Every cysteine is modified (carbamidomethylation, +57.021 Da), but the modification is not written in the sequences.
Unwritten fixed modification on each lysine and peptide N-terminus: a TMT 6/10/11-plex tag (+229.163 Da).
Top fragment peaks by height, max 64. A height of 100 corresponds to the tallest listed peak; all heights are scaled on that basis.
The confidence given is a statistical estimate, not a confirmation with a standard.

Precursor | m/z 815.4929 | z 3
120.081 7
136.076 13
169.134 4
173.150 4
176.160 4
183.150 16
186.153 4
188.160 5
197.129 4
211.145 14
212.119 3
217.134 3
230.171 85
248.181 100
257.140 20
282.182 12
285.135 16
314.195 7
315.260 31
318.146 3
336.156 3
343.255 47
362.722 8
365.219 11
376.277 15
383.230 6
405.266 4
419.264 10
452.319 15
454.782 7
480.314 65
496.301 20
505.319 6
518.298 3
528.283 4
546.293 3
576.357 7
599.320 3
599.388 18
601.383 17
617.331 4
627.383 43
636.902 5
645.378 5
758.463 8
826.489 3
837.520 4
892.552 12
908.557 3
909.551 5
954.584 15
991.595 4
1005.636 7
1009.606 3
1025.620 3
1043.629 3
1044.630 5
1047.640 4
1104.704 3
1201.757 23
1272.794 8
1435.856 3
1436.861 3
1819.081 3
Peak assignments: 343.255 b1 +L, 480.314 b2 +H, 627.383 b3 +F, 314.195 b3++, 837.520 b5 +IP, 419.264 b5++, 908.557 b6 +A, 454.782 b6++, 1043.629 b17-H2O++, 315.260 a1, 452.319 a2, 599.388 a3, 282.182 int. IPA, 120.081 imm(F), 230.171 intact tag
Rank 1: LHFIPALIGPFLEVTLIPQP
How sure: about even

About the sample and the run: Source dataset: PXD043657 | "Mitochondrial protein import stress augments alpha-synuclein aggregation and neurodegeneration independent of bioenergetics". The sample comes from Mus musculus. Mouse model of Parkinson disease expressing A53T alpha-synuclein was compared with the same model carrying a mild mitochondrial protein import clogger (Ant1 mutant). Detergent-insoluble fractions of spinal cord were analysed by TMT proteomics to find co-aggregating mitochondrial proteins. Sample conditions: material: spinal cord, Triton X-100 insoluble fraction; extract: 0.5% Triton X-100 insoluble fraction. Proteins were proteolysed with trypsin. MS instrument: Orbitrap Fusion Lumos.